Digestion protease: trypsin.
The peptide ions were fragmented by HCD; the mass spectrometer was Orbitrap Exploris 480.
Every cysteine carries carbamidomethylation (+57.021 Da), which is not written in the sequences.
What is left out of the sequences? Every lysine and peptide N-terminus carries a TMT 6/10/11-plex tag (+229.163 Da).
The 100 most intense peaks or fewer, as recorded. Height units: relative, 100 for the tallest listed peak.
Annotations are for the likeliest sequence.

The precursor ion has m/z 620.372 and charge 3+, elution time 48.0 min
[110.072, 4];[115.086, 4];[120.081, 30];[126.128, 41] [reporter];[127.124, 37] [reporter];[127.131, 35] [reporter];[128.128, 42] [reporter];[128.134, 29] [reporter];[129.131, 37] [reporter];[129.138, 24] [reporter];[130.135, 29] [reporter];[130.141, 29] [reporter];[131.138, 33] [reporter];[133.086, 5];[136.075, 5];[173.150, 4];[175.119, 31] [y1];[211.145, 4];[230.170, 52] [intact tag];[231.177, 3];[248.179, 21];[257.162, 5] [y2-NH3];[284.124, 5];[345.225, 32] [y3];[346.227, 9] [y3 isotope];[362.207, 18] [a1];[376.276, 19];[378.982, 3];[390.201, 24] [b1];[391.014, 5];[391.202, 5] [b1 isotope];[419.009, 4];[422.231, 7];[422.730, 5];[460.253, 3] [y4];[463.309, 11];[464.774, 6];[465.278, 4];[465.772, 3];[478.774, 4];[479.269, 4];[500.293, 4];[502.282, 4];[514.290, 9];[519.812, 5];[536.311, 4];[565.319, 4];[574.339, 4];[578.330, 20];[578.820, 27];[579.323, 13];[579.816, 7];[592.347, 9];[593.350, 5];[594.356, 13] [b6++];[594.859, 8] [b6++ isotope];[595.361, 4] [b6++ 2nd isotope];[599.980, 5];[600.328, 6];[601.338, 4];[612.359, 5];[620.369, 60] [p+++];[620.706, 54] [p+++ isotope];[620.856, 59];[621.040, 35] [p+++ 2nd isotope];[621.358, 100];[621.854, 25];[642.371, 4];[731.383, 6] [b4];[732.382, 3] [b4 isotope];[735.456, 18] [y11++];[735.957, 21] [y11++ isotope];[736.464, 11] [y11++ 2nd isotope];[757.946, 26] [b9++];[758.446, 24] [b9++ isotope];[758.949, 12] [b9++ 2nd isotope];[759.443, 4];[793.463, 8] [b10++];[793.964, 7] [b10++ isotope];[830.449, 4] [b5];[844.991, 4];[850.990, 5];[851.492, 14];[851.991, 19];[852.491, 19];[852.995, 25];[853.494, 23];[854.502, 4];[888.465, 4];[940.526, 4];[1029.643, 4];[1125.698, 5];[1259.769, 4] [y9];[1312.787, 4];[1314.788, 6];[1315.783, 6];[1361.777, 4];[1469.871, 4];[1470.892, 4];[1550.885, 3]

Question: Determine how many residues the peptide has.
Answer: It has 12 residues.

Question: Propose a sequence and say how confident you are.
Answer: CPLMVKVLDAVR, 99%